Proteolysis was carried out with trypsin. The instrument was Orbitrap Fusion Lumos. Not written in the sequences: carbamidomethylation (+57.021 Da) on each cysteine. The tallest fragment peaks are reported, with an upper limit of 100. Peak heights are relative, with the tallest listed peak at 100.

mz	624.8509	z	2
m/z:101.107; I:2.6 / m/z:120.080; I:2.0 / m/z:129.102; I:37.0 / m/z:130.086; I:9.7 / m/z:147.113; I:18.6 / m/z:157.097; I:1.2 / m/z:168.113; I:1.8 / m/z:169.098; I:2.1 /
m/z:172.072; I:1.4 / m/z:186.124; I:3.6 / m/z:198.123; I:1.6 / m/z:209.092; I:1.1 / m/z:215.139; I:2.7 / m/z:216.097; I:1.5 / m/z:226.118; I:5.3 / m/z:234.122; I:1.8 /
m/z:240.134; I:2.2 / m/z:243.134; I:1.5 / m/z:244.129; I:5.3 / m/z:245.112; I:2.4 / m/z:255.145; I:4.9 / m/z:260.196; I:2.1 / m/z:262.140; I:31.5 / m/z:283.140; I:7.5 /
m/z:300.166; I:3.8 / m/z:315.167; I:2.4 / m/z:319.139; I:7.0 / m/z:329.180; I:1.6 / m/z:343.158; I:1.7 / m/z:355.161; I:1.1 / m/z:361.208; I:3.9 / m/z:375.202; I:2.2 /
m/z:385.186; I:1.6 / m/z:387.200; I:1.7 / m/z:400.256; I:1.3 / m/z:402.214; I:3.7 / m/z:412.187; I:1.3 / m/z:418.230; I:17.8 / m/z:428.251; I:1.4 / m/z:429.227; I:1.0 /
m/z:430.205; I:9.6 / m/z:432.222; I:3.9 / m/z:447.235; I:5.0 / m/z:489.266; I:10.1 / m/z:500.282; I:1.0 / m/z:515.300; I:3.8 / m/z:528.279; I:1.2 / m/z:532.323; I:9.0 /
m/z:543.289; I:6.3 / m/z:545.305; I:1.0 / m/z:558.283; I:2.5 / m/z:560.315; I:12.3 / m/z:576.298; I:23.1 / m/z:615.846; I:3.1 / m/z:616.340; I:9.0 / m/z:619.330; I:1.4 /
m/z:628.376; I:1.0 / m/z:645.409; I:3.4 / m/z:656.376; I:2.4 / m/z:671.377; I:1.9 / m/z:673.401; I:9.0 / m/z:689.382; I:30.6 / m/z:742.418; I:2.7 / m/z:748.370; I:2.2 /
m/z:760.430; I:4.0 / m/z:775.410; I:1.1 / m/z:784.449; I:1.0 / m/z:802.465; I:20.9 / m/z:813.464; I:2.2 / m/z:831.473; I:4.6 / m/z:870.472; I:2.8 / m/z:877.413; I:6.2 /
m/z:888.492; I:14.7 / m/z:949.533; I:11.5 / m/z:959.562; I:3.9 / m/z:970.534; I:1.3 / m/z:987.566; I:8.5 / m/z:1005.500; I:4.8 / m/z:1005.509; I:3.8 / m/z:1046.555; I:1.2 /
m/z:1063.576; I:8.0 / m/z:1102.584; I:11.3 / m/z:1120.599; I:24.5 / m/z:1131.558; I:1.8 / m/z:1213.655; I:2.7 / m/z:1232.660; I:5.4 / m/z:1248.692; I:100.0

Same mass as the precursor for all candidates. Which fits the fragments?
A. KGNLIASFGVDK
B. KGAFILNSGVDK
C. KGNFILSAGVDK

Option C.

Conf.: very high
Labelled peaks:
- 101.107: a1
- 120.080: imm(F)
- 129.102: y1-H2O
- 130.086: y1-NH3
- 147.113: y1
- 157.097: internal GV
- 168.113: b2-H2O
- 169.098: b2-NH3
- 172.072: internal GN
- 186.124: b2
- 216.097: internal SAG
- 244.129: y2-H2O
- 245.112: y2-NH3
- 262.140: y2
- 283.140: b3-NH3
- 300.166: b3
- 315.167: internal SAGV
- 319.139: internal GNF
- 329.180: internal LSAG
- 343.158: internal AGVD
- 361.208: y3
- 375.202: internal NFI
- 418.230: y4
- 429.227: b4-H2O
- 430.205: b4-NH3
- 432.222: internal GNFI
- 447.235: b4
- 489.266: y5
- 532.323: a5
- 543.289: b5-NH3
- 558.283: y6-H2O
- 560.315: b5
- 576.298: y6
- 615.846: precursor-H2O++
- 616.340: precursor-NH3++
- 645.409: a6
- 656.376: b6-NH3
- 671.377: y7-H2O
- 673.401: b6
- 689.382: y7
- 742.418: b7-H2O
- 760.430: b7
- 784.449: y8-H2O
- 802.465: y8
- 813.464: b8-H2O
- 831.473: b8
- 888.492: b9
- 949.533: y9
- 959.562: a10
- 970.534: b10-NH3
- 987.566: b10
- 1046.555: y10-NH3
- 1063.576: y10
- 1102.584: b11
- 1120.599: y11
- 1248.692: precursor